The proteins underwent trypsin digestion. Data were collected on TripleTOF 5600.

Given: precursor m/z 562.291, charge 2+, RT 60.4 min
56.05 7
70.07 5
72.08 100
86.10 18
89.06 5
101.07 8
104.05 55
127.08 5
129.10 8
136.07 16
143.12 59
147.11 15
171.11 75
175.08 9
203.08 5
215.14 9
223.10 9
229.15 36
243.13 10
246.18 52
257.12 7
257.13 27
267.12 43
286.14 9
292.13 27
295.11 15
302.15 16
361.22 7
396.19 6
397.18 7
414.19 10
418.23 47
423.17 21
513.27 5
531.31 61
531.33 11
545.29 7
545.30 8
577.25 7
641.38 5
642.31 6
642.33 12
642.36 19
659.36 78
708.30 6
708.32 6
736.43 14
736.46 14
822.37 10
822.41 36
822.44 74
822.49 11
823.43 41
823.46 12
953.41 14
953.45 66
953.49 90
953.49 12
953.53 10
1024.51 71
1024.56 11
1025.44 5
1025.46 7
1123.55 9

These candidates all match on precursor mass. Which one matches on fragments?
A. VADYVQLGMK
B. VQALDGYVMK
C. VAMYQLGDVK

C: VAMYQLGDVK.

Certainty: almost certain, 99%
Peak identities: [(147.11, "y(1)"), (246.18, "y(2)"), (361.22, "y(3)"), (418.23, "y(4)"), (531.31, "y(5)"), (659.36, "y(6)"), (822.44, "y(7)"), (953.49, "y(8)"), (1024.51, "y(9)"), (171.11, "b(2)"), (302.15, "b(3)"), (129.10, "y(1)-H2O"), (229.15, "y(2)-NH3"), (641.38, "y(6)-H2O"), (642.36, "y(6)-NH3"), (143.12, "a(2)"), (267.12, "int MY-CO"), (286.14, "int LGD"), (292.13, "int YQ"), (295.11, "int MY"), (414.19, "int QLGD"), (423.17, "int MYQ"), (72.08, "imm. V"), (86.10, "imm. L/I"), (101.07, "imm. Q"), (104.05, "imm. M"), (136.07, "imm. Y")]